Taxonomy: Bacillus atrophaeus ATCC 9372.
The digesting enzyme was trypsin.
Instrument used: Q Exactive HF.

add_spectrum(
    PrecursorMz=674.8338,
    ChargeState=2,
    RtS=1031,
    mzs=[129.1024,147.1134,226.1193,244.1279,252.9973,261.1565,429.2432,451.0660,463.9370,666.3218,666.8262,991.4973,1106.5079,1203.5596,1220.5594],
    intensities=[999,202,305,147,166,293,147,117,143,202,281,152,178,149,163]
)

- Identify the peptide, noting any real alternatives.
    KNDVQNNQFNK | 99%

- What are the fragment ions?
  129.1024,y1-H2O
147.1134,y1
226.1193,b2-NH3
244.1279,y2-NH3
261.1565,y2
666.3218,precursor-NH3^2+
666.8262,precursor-NH3^2+ isotope
991.4973,y8
1220.5594,y10

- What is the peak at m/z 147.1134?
  mz=147.1134; ion=y1; description=the last residue (K), charge 1+

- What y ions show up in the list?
  y1, y2, y8 and y10.